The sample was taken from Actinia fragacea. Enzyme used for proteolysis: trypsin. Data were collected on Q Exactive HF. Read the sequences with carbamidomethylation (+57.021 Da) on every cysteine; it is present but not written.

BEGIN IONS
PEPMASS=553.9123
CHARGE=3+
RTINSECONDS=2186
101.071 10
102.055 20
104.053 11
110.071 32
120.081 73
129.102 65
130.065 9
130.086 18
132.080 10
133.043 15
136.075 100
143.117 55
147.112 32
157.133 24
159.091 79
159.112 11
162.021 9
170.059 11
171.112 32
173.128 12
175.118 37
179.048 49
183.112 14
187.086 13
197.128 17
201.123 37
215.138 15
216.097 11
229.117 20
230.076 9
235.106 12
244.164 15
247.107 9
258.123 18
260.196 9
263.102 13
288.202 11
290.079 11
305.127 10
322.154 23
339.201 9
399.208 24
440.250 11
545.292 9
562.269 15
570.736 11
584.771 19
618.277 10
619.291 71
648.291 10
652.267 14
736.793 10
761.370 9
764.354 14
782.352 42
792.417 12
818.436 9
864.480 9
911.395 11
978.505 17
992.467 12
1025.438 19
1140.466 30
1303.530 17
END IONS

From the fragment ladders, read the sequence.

Precursor record: m/z 553.9123 | charge 3+ | neutral mass 1658.715 Da.

Here is the y series, read from the C-terminus and starting from water plus a proton (19.018):
y1 175.118: +156.100 = R
y3 399.208: +224.090 = a gap (could be H + S, in either order)
y4 562.269: +163.061 = Y
y5 619.291: +57.022 = G
y6 782.352: +163.061 = Y
y7 911.395: +129.043 = E
y8 1025.438: +114.043 = N
y9 1140.466: +115.028 = D
y10 1303.530: +163.064 = Y
MH+ - last y ion: 356.19 = a stretch that the mass alone does not identify

Result: (356.19 Da)YDNEYGY(224.090 Da)R, incomplete where a mass is shown.

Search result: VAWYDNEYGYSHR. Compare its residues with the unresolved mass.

356.19 = VAW (calculated 356.185)
224.090 = SH (calculated 224.091)
Peptide mass: 1658.711 Da (calculated).

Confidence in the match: high
Fragment annotation: 136.075 -> immonium Y; 159.091 -> immonium W; 619.291 -> y5; 143.117 -> a2; 782.352 -> y6; 175.118 -> y1; 110.071 -> immonium H; 171.112 -> b2; 1140.466 -> y9; 399.208 -> y3; 102.055 -> immonium E; 1025.438 -> y8; 258.123 -> internal AW; 1303.530 -> y10; 562.269 -> y4; 652.267 -> y10²⁺; 570.736 -> y9²⁺; 911.395 -> y7; 736.793 -> y11-NH3²⁺; 230.076 -> internal DN